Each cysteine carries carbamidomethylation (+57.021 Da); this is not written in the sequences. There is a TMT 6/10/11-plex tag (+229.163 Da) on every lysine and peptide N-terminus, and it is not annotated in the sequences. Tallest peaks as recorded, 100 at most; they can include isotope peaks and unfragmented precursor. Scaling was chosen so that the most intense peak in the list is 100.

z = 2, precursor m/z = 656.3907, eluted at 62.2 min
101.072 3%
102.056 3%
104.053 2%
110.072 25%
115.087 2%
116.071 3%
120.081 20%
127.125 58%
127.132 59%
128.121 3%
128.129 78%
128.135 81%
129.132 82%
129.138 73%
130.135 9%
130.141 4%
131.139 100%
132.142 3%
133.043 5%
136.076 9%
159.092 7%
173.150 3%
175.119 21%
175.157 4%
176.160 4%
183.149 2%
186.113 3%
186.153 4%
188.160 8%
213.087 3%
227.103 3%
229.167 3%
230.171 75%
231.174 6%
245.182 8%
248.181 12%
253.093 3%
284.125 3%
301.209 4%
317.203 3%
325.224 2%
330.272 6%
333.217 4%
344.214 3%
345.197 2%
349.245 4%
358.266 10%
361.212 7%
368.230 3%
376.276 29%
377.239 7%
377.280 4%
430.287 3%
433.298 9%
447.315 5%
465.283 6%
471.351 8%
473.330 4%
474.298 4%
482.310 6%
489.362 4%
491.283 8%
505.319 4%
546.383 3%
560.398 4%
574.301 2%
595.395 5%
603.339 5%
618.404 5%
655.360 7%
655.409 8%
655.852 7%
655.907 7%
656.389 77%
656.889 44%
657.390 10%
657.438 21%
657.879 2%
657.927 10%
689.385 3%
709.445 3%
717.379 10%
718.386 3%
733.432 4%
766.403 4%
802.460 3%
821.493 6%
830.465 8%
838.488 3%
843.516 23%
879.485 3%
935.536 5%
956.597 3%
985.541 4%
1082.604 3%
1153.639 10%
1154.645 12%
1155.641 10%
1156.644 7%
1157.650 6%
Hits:
1. MIEYLGK - 0.99
PTMs: only the fixed ones | Formula: C55[13C]8H104N10[15N]2O15S | Calculated monoisotopic mass: 1310.7674 Da | Error: -0.4 ppm | Intensity explained: 67% | Bond coverage: 6 of 6 | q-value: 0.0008 | Neutral mass: 1310.767 Da | Order taken from the database: none
Peaks accounted for: 376.276: y1, 433.298: y2, 546.383: y3, 709.445: y4, 838.488: y5, 361.212: b1, 474.298: b2, 603.339: b3, 766.403: b4, 879.485: b5, 358.266: y1-H2O, 333.217: a1, 656.389: p++, 102.056: immonium E, 104.053: immonium M, 136.076: immonium Y, 230.171: cleaved tag, 127.125: reporter ion, 127.132: reporter ion, 128.129: reporter ion, 128.135: reporter ion, 129.132: reporter ion, 129.138: reporter ion, 130.135: reporter ion, 130.141: reporter ion, 131.139: reporter ion, 132.142: reporter ion M+1, 231.174: cleaved tag M+1, 377.280: y1 M+1, 656.889: p++ M+1, 657.390: p++ M+2

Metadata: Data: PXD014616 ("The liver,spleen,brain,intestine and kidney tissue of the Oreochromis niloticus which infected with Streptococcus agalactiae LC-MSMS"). Source organism: Oreochromis niloticus niloticus. Recorded for this sample: fraction: 5. Peptides were produced with trypsin as the protease. Spectra from Q Exactive, fragmentation method HCD.